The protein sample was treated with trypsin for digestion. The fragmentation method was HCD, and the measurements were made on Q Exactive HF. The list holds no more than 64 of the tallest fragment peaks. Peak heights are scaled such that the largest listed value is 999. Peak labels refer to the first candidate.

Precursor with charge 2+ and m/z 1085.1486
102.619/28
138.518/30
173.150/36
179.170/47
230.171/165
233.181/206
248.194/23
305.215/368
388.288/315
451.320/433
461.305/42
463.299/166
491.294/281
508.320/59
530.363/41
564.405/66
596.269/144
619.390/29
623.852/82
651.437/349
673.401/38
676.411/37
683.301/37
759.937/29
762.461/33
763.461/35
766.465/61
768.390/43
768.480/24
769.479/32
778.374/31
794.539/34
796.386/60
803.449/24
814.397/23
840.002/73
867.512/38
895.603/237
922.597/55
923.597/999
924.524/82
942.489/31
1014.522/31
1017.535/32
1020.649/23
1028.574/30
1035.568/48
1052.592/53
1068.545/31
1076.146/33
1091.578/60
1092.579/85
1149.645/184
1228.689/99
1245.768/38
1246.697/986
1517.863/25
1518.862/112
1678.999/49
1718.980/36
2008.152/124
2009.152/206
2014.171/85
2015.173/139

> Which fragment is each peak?
451.320 (y1) | 564.405 (y2) | 651.437 (y3) | 766.465 (y4) | 867.512 (y5) | 1052.592 (y7) | 1149.645 (y8) | 1246.697 (y9) | 623.852 (y9++) | 1678.999 (y10) | 840.002 (y10++) | 491.294 (b1) | 923.597 (b2) | 1020.649 (b3) | 1245.768 (b5) | 1518.862 (b8) | 759.937 (b8++) | 803.449 (b9++) | 1718.980 (b10) | 1035.568 (y7-NH3) | 1228.689 (y9-H2O) | 463.299 (a1) | 895.603 (a2) | 1076.146 (parent-H2O++) | 530.363 (internal K[TMTpro]P) | 596.269 (internal PPQGTD) | 305.215 (cleaved tag)

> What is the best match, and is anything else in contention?
[TMTpro]-WK[TMTpro]PPQGTDSIK[TMTpro]
Conf.: 99%

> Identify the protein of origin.
Poly(U)-binding-splicing factor PUF60 (PUF60, Q9UHX1), residues 33 to 43.

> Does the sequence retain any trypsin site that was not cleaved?
Zero.

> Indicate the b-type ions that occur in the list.
b1, b2, b3, b5, b8, b9 and b10.

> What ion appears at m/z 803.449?
Assignment for m/z 803.449: b9++, i.e. the first 9 residues (WKPPQGTDS), charge 2+.